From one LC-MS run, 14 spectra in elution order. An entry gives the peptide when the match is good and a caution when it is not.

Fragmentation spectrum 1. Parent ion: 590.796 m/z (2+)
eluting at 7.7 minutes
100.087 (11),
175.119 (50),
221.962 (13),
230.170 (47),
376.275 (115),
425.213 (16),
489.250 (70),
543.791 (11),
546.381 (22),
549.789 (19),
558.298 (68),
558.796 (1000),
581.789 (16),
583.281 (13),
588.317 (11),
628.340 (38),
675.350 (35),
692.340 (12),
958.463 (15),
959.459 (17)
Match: (tmt)-GSDVSPSM(ox)R [90%]
Bonds covered: 4 of 8; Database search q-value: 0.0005; Taxon: Oceanidesulfovibrio marinus; Order not shown by the fragments: G1-D3, P6-M8
Annotation:
y1	175.119
intact tag	230.170
b3	489.250
prec-CH4SO(2+)	558.796
prec-H2O(2+)	581.789
b4	588.317
y6-CH4SO	628.340
b5	675.350
y6	692.340

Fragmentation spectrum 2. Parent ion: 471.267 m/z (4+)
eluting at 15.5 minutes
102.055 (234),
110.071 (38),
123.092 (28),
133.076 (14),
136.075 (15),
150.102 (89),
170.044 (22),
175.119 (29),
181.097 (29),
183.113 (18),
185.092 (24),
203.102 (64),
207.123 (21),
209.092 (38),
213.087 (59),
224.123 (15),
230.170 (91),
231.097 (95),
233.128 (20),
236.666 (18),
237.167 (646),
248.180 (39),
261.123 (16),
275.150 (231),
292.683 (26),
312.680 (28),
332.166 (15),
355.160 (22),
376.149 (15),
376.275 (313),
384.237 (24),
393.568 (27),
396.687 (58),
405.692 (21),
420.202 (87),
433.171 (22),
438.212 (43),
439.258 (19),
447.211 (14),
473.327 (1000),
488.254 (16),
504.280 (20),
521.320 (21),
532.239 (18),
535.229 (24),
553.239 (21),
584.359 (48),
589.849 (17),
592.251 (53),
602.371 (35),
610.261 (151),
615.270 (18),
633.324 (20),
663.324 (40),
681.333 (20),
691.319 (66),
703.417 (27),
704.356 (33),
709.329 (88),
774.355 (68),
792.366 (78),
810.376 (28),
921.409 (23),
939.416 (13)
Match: (tmt)-EEVK(tmt)PHAEELSR [90%]
Bonds covered: 6 of 11; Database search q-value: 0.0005; Taxon: Oceanidesulfovibrio marinus; Order not shown by the fragments: E1-E2, V3-P5, E9-S11
Annotation:
immonium E	102.055
immonium H	110.071
y1	175.119
intact tag	230.170
b6(3+)	393.568
b2	488.254
y4	504.280
b5(2+)	521.320
b6(2+)	589.849
y5	633.324
y6	704.356

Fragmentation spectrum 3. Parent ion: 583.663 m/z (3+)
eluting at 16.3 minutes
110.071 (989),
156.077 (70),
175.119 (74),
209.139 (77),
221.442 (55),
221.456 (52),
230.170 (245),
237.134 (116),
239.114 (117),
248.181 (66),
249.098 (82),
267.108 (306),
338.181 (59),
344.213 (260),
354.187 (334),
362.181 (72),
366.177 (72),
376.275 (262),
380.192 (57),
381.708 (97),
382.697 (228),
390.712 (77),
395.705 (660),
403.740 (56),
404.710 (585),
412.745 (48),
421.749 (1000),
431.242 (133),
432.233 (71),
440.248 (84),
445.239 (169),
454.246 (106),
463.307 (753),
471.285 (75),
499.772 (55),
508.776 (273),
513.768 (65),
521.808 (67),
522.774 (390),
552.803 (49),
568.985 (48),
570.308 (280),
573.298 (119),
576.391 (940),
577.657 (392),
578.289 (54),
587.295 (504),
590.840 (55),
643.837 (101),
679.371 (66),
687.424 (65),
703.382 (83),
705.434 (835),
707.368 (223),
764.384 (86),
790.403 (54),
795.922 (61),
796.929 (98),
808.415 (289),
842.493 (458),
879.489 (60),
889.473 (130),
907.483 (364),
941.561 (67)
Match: (tmt)-NPEHTVHELSK(tmt) [99%]
Bonds covered: 9 of 10; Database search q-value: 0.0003; Taxon: Oceanidesulfovibrio marinus; Order not shown by the fragments: P2-E3
Annotation:
immonium H	110.071
VH-CO internal	209.139
intact tag	230.170
VH internal	237.134
HT internal	239.114
EH-H2O internal	249.098
EH internal	267.108
HTV internal	338.181
b1	344.213
b4(2+)	354.187
HEL-H2O internal	362.181
VHE internal	366.177
y1	376.275
HEL internal	380.192
b5-H2O(2+)	395.705
b5(2+)	404.710
y5-H2O(2+)	412.745
y5(2+)	421.749
b6-H2O(2+)	445.239
b6(2+)	454.246
y2	463.307
y6(2+)	471.285
b7-H2O(2+)	513.768
y7(2+)	521.808
b7(2+)	522.774
b3	570.308
y3	576.391
prec-H2O(3+)	577.657
b8-H2O(2+)	578.289
b8(2+)	587.295
b9(2+)	643.837
a4	679.371
y4-H2O	687.424
y10(2+)	703.382
y4	705.434
b4	707.368
b5-H2O	790.403
b5	808.415
y5	842.493
a6	879.489
b6-H2O	889.473
b6	907.483
y6	941.561

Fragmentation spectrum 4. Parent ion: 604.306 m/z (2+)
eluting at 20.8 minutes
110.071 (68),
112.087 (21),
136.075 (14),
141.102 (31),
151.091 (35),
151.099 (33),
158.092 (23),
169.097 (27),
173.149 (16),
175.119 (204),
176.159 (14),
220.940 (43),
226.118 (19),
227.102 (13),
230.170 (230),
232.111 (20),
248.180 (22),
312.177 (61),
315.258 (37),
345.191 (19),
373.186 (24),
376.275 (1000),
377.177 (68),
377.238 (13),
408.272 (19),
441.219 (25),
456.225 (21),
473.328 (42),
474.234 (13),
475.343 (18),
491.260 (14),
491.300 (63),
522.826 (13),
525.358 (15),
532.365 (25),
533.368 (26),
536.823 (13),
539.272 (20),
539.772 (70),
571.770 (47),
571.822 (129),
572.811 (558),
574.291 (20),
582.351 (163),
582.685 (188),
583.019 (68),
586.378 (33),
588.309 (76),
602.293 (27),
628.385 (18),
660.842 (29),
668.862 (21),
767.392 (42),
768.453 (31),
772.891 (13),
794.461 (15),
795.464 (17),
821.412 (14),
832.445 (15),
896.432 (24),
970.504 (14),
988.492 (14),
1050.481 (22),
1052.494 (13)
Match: (tmt)-FFQDEHR [90%]
Bonds covered: 4 of 6; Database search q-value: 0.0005; Taxon: Oceanidesulfovibrio marinus; Order not shown by the fragments: F2-D4
Annotation:
immonium H	110.071
immonium R-NH3	112.087
y1-NH3	158.092
y1	175.119
intact tag	230.170
y2	312.177
b1	377.238
y3	441.219
b4	767.392
b5	896.432

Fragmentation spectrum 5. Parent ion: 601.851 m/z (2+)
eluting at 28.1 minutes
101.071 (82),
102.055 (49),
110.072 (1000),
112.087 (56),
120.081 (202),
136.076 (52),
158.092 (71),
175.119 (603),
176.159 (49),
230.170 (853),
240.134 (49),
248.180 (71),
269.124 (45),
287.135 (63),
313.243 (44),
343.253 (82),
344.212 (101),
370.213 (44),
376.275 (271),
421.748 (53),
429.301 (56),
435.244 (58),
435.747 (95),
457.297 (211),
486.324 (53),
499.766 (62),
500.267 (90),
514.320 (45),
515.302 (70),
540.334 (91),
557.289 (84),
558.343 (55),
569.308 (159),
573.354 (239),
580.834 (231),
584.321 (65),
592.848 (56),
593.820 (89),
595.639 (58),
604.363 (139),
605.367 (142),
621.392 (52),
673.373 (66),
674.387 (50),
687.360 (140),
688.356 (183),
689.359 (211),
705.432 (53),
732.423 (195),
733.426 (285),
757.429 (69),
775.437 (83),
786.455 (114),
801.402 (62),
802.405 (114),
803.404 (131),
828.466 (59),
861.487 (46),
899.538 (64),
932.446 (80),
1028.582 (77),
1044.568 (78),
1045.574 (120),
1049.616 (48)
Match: (tmt)-GVEGTLLER [90%]
Bonds covered: 5 of 8; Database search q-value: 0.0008; Taxon: Oceanidesulfovibrio marinus; Order not shown by the fragments: G1-E3, G4-T5
Annotation:
immonium E	102.055
immonium R-NH3	112.087
y1-NH3	158.092
y1	175.119
intact tag	230.170
y2-NH3	287.135
b3	515.302
prec-H2O(2+)	592.848
b5	673.373
b6	786.455
b7	899.538
b8	1028.582
Probably co-isolated: (tmt)-NIFQHENPAALC(cam)R (3+, m/z 600.31): b2 457.297, b3 604.363, y6 687.360, b4 732.423, y7 801.402

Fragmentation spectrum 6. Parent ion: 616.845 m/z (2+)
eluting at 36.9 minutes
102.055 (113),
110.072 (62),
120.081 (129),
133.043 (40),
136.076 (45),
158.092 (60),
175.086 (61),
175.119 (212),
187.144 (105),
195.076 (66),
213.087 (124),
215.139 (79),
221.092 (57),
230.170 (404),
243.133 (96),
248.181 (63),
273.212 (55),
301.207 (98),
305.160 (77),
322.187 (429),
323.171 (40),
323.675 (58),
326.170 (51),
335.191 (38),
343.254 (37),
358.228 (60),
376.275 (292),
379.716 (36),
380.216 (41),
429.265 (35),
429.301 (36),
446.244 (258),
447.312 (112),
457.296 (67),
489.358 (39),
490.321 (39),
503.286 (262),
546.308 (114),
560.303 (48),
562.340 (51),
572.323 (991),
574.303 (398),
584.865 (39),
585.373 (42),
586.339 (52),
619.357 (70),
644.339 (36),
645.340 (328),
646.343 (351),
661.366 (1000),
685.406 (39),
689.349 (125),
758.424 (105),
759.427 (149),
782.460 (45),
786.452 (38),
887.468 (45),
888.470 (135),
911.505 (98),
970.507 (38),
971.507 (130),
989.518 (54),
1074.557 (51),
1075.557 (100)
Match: (tmt)-AGVDPLEFR [99%]
Bonds covered: 7 of 8; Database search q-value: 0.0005; Order not shown by the fragments: P5-L6
Annotation:
immonium E	102.055
immonium F	120.081
y1-NH3	158.092
y1	175.119
DP internal	213.087
LE-CO internal	215.139
intact tag	230.170
LE internal	243.133
a1	273.212
b1	301.207
y2-NH3	305.160
y2	322.187
DPL internal	326.170
b2	358.228
a3	429.301
b3	457.296
y4-H2O	546.308
b4	572.323
y5-NH3	644.339
y5	661.366
b6	782.460
b7	911.505

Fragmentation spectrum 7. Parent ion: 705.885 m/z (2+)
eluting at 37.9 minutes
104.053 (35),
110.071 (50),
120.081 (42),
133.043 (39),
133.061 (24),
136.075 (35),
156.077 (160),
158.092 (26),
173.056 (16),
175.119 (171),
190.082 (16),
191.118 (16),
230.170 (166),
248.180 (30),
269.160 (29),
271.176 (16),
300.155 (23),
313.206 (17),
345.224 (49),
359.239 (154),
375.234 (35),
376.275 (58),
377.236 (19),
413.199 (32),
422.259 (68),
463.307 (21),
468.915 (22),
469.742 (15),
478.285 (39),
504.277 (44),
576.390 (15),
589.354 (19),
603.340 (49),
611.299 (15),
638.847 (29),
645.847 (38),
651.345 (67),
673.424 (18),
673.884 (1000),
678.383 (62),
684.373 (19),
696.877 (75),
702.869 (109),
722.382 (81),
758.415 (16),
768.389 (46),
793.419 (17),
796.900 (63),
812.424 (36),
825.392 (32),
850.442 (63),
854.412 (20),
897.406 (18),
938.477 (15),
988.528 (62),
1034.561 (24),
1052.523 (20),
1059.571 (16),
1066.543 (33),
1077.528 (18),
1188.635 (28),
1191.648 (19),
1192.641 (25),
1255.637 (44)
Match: (tmt)-M(ox)YLGNLDALR [90%]
Bonds covered: 4 of 9; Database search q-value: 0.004; Taxon: Oceanidesulfovibrio marinus; Order not shown by the fragments: Y2-L3, G4-D7, A8-L9
Annotation:
immonium M	104.053
immonium Y	136.075
y1-NH3	158.092
y1	175.119
intact tag	230.170
y2-NH3	271.176
y3	359.239
b3-CH4SO	589.354
prec-CH4SO(2+)	673.884
y6-NH3	684.373
prec-H2O(2+)	696.877
y7	758.415
b7-CH4SO	988.528
y9	1034.561
b7	1052.523
b8-CH4SO	1059.571

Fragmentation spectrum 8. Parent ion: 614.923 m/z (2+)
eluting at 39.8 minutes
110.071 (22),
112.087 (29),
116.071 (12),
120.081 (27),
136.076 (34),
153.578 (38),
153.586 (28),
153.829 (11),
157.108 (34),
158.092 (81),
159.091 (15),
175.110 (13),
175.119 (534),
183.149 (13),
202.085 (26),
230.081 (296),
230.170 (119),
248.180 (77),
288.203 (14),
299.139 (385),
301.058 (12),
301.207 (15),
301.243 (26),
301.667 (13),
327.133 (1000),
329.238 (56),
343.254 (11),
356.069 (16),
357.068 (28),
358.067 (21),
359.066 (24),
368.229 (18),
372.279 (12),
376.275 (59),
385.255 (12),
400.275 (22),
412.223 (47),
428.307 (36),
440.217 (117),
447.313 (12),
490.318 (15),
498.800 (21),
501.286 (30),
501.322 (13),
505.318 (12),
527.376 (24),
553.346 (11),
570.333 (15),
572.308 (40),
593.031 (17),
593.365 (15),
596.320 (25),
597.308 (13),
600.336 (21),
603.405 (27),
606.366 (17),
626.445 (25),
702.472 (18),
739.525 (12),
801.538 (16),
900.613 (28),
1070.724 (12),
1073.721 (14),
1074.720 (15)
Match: (tmt)-VVVVLNK(tmt) [45%] or (tmt)-VVVVINK(tmt) [45%]
Annotation, taking the likeliest candidate:
intact tag	230.170
a1	301.243
b1	329.238
y1	376.275
b2	428.307
y2	490.318
b3	527.376
y3	603.405
b4	626.445
y4	702.472
b5	739.525
y5	801.538
y6	900.613

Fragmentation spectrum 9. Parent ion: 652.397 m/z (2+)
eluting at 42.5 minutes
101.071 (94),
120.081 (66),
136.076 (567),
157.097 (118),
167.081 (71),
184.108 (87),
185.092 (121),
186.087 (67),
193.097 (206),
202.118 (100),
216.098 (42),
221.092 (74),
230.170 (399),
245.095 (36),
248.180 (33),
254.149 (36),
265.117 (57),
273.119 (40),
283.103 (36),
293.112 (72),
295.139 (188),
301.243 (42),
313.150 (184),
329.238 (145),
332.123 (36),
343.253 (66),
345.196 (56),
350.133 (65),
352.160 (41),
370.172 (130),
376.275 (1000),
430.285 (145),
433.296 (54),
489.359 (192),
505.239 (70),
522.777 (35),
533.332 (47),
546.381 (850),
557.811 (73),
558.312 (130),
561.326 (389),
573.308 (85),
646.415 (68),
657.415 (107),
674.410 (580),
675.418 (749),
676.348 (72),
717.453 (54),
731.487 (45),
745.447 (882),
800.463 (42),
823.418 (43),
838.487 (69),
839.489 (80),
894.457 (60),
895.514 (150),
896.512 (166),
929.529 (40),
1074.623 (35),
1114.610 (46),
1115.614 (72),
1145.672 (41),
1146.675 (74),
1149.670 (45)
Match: (tmt)-DVEELLK(tmt) [60%]
Annotation:
intact tag	230.170
b1	345.196
y1	376.275
y2	489.359
b3	573.308
y4	731.487
Probably co-isolated: (tmt)-VTMLAPSQGYEGIK(tmt) (3+, m/z 651.37): b2 430.285, y3 546.381, b3 561.326, b4 674.410, b5 745.447, y5 838.487, y6 895.514, b7 929.529, b9 1114.610

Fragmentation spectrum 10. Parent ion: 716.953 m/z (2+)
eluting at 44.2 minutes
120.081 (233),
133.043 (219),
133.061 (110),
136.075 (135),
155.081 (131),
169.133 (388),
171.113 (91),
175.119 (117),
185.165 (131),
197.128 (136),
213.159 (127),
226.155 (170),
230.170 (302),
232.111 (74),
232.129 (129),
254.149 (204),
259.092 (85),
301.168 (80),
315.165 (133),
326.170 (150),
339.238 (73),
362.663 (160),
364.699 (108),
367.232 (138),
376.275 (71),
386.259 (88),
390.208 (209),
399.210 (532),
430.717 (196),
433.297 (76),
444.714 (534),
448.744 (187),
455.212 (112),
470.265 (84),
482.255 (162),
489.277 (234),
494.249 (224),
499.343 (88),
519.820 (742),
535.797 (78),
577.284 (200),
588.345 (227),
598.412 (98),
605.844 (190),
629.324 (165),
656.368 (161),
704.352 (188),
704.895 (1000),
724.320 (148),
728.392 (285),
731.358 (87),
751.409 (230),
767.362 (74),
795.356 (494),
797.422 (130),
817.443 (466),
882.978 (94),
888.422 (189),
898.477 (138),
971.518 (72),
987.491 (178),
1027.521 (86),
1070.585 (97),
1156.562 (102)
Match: (tmt)-GVLVITNMK(tmt) [90%]
Bonds covered: 4 of 8; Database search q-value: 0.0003; Order not shown by the fragments: G1-V2, I5-M8
Annotation:
intact tag	230.170
y1	376.275
b2	386.259
b3	499.343
b4	598.412

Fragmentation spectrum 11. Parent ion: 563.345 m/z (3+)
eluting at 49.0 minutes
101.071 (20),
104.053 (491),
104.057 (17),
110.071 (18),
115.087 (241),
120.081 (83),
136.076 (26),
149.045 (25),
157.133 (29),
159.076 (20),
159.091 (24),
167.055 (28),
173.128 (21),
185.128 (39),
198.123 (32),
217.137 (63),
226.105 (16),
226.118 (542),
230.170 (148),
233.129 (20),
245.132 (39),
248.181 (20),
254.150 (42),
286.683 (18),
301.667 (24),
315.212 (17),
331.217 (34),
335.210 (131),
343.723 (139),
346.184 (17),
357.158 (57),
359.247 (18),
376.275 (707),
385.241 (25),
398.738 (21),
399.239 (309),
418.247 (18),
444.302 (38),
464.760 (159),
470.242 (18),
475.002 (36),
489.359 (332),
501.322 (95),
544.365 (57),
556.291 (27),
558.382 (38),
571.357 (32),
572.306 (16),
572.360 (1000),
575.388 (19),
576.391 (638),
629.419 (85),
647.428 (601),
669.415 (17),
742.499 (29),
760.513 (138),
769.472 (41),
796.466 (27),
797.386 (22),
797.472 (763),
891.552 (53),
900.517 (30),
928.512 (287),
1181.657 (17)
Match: (tmt)-TLGAPQMLASLK(tmt) [99%]
Bonds covered: 11 of 11; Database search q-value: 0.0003; Order not shown by the fragments: none
Annotation:
immonium Q	101.071
immonium M	104.053
LA-CO internal	157.133
AS internal	159.076
LA internal	185.128
PQ-CO internal	198.123
ML-CO internal	217.137
PQ internal	226.118
intact tag	230.170
ML internal	245.132
y4-H2O(2+)	315.212
b1	331.217
PQM internal	357.158
y1-NH3	359.247
y1	376.275
LASL internal	385.241
b2	444.302
PQML internal	470.242
y2	489.359
b3	501.322
a4	544.365
y3-H2O	558.382
b4	572.360
y3	576.391
y4-H2O	629.419
y4	647.428
b5	669.415
y5-H2O	742.499
y5	760.513
a6	769.472
b6	797.472
y6	891.552
a7	900.517
b7	928.512
b10-H2O	1181.657

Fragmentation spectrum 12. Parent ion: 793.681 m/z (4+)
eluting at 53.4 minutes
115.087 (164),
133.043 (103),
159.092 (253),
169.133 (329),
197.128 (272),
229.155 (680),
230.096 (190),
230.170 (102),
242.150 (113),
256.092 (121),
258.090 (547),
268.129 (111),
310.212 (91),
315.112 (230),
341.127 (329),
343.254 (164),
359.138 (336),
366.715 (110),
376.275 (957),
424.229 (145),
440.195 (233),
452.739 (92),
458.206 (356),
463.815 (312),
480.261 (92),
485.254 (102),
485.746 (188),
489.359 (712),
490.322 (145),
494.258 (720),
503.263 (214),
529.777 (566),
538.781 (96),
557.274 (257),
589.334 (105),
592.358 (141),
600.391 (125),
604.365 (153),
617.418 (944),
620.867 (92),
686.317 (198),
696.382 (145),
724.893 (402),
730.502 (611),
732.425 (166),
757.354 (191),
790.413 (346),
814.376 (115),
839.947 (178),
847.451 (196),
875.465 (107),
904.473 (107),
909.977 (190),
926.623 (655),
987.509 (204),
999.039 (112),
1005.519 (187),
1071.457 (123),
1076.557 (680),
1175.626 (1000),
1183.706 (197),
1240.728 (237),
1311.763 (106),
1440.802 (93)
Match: (tmt)-IFNQDGTAVPC(cam)TVVEAGPC(cam)PVIQIK(tmt) [99%]
Bonds covered: 18 of 24; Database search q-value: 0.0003; Taxon: Oceanidesulfovibrio marinus; Order not shown by the fragments: P10-V14, P18-C19, P20-V21
Annotation:
immonium C(cam)	133.043
VP-CO internal	169.133
VP internal	197.128
PC(cam)-CO internal	230.096
intact tag	230.170
IQ internal	242.150
PC(cam) internal	258.090
PVI internal	310.212
GPC(cam) internal	315.112
PC(cam)T-H2O internal	341.127
b1	343.254
PC(cam)T internal	359.138
y1	376.275
VPC(cam)T internal	458.206
y6(2+)	463.815
y2	489.359
b2	490.322
PC(cam)TVV internal	557.274
y8(2+)	592.358
y3-NH3	600.391
b3	604.365
y3	617.418
y9(2+)	620.867
PC(cam)TVVE internal	686.317
y4	730.502
b4	732.425
b5	847.451
b6	904.473
y6	926.623
b7-H2O	987.509
y16(2+)	999.039
b7	1005.519
b8	1076.557
b9	1175.626
y8	1183.706
y9	1240.728
y10	1311.763
y11	1440.802

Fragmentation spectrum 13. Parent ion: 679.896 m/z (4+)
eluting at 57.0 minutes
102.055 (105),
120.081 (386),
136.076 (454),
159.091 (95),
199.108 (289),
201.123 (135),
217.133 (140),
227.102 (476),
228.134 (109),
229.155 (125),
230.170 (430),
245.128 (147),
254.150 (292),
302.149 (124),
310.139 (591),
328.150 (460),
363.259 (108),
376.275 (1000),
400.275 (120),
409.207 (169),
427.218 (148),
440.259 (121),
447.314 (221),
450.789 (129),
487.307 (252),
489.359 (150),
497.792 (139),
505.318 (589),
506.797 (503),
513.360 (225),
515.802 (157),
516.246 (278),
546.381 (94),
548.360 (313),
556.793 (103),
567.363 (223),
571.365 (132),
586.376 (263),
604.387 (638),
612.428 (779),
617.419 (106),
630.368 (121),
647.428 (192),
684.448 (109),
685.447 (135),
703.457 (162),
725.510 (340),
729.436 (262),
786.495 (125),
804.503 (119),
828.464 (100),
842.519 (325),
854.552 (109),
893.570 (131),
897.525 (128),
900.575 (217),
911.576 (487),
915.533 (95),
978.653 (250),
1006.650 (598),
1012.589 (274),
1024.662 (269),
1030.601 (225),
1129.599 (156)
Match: (tmt)-VIELNTDDLYAIVQPGVVTAK(tmt) [90%]
Bonds covered: 8 of 20; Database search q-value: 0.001; Taxon: Oceanidesulfovibrio marinus; Order not shown by the fragments: V1-E3, N5-D8, L9-Q14, P15-V17
Annotation:
immonium E	102.055
immonium Y	136.076
intact tag	230.170
PGV internal	254.150
y1	376.275
y2	447.314
y7(2+)	450.789
y3	548.360
b3	571.365
y4	647.428
b4	684.448
y12-NH3(2+)	729.436
y6-NH3	786.495
y7	900.575
b8	1129.599

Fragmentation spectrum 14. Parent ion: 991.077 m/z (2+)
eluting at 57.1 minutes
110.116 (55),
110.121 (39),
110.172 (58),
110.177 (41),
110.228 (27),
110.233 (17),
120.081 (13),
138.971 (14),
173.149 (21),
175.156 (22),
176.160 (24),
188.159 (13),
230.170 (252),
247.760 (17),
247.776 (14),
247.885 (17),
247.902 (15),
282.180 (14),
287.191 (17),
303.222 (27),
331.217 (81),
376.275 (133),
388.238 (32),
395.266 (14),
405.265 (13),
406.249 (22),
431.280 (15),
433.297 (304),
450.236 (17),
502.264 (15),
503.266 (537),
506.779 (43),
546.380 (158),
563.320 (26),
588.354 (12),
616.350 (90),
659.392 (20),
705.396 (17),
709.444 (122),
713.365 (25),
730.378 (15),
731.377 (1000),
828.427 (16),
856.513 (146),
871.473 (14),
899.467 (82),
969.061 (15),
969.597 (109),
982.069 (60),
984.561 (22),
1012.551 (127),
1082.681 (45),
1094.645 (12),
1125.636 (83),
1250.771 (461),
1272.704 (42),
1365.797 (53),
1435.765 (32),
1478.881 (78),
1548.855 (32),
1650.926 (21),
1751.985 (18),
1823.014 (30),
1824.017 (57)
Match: (tmt)-TGDIDPAIIFYLGK(tmt) [99%]
Bonds covered: 13 of 13; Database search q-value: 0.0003; Taxon: Oceanidesulfovibrio marinus; Order not shown by the fragments: none
Annotation:
immonium F	120.081
intact tag	230.170
PAI internal	282.180
a1	303.222
b1	331.217
y1	376.275
b2	388.238
PAII internal	395.266
y2	433.297
b3	503.266
y3	546.380
a4	588.354
b4	616.350
PAIIFY internal	705.396
y4	709.444
b5-H2O	713.365
b5	731.377
b6	828.427
y5	856.513
a7	871.473
b7	899.467
y6	969.597
prec-H2O(2+)	982.069
a8	984.561
b8	1012.551
y7	1082.681
b9	1125.636
y9	1250.771
b10	1272.704
y10	1365.797
b11	1435.765
y11	1478.881
b12	1548.855
y13	1650.926

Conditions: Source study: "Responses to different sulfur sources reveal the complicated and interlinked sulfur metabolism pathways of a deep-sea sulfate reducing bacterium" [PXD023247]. Biological source: Oceanidesulfovibrio marinus. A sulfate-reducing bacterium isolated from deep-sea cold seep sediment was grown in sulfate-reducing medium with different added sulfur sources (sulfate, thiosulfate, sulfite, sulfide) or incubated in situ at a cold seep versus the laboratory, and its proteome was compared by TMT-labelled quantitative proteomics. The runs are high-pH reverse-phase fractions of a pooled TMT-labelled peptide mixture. Enzyme: trypsin. Measured on Q Exactive Plus (HCD).